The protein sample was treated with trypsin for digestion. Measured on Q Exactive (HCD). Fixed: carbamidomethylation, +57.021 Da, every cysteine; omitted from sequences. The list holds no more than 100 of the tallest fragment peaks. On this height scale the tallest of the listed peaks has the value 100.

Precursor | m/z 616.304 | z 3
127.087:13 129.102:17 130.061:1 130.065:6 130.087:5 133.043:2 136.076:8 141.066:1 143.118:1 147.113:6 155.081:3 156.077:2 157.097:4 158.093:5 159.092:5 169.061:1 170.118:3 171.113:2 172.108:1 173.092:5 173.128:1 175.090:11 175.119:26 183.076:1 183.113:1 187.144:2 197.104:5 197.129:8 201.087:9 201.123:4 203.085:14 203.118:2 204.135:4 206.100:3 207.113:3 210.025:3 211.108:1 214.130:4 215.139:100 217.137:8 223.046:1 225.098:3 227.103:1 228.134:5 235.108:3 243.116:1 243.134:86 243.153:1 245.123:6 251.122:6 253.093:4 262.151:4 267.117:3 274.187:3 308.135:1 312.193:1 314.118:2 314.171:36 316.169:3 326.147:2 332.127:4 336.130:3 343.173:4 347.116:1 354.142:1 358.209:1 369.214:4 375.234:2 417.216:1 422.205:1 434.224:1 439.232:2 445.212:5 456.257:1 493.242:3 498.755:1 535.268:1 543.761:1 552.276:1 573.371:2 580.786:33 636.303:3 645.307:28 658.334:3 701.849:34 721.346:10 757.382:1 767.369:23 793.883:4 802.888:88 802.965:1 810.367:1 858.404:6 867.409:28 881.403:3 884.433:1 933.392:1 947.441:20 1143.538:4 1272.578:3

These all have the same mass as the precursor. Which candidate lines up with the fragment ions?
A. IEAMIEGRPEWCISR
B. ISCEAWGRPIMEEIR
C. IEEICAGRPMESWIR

Choose A, IEAMIEGRPEWCISR. Matched b and y ion counts: 16 for A, 3 for B and 4 for C.

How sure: firm, 99%
Peak assignments:
| m/z | ion |
|---|---|
| 133.043 | immonium C(cam) |
| 158.093 | y1-NH3 |
| 159.092 | immonium W |
| 173.092 | internal-EA-CO |
| 173.128 | internal-IS-CO |
| 175.090 | internal-AM-CO |
| 175.119 | y1 |
| 183.076 | internal-EA-H2O |
| 183.113 | internal-IS-H2O |
| 201.087 | internal-EA |
| 201.123 | internal-IS |
| 203.085 | internal-AM |
| 214.130 | internal-GR |
| 215.139 | a2 |
| 227.103 | internal-PE |
| 243.134 | b2 |
| 245.123 | y2-NH3 |
| 262.151 | y2 |
| 314.118 | internal-EAM-H2O |
| 314.171 | b3 |
| 316.169 | internal-AMI |
| 332.127 | internal-EAM |
| 343.173 | internal-EGR |
| 347.116 | internal-WC |
| 358.209 | y3-NH3 |
| 375.234 | y3 |
| 417.216 | a4 |
| 445.212 | b4 |
| 456.257 | internal-IEGR |
| 535.268 | y4 |
| 543.761 | y8-NH3 2+ |
| 552.276 | y8 2+ |
| 580.786 | y9 2+ |
| 636.303 | y10-H2O 2+ |
| 645.307 | y10 2+ |
| 701.849 | y11 2+ |
| 721.346 | y5 |
| 767.369 | y12 2+ |
| 793.883 | y13-H2O 2+ |
| 802.888 | y13 2+ |
| 858.404 | y14-H2O 2+ |
| 867.409 | y14 2+ |
| 947.441 | y7 |
| 1143.538 | y9-NH3 |
| 1272.578 | y10-NH3 |